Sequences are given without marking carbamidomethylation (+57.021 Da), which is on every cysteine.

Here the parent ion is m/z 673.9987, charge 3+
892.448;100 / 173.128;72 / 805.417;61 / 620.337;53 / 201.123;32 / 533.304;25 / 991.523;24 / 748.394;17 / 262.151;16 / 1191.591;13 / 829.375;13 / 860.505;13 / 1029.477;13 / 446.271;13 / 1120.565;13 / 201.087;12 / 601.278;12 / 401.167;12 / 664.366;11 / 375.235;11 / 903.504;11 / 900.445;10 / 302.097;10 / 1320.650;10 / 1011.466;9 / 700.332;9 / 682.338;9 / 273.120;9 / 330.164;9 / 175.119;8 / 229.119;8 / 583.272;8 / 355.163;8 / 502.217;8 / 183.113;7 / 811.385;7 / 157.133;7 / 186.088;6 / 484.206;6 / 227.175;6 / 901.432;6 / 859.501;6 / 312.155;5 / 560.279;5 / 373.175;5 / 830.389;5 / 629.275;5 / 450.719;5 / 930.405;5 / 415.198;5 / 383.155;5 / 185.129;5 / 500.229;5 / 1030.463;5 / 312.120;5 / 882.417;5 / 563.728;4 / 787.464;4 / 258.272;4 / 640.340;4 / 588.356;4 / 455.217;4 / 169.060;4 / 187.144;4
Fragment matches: {"175.119": "y1 +R", "262.151": "y2 +S", "375.235": "y3 +I", "446.271": "y4 +A", "533.304": "y5 +S", "620.337": "y6 +S", "748.394": "y7 +Q", "805.417": "y8 +G", "892.448": "y9 +S", "991.523": "y10 +V", "1120.565": "y11 +E", "1191.591": "y12 +A", "1320.650": "y13 +E", "201.123": "b2 +SI", "330.164": "b3 +E", "502.217": "b5 +GD", "601.278": "b6 +V", "900.445": "b9 +VEA", "1029.477": "b10 +E", "901.432": "y18-18^2+", "183.113": "b2-18", "312.155": "b3-18", "484.206": "b5-18", "583.272": "b6-18", "682.338": "b7-18", "811.385": "b8-18", "882.417": "b9-18", "1011.466": "b10-18", "173.128": "a2", "157.133": "AI-28 internal", "185.129": "AI internal", "186.088": "GQ internal", "201.087": "EA internal", "229.119": "VE internal", "273.120": "SGQ internal", "302.097": "EGD internal", "373.175": "EVSG internal", "401.167": "EGDV internal"}
Possible sequences:
  SIEGDVVEAEVSGQSSAISR	99%
Calculated mass: 2018.9756 Da; Explained intensity: 80%; Bonds covered: 17 of 19; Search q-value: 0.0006

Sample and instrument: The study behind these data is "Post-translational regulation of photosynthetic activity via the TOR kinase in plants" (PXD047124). The sample comes from Nicotiana benthamiana. Conditions of this sample: material: leaf; treatment: biotin labelling; extract: streptavidin enrichment of biotinylated proteins. The peptides come from proteins digested with trypsin. Instrument: Q Exactive, HCD.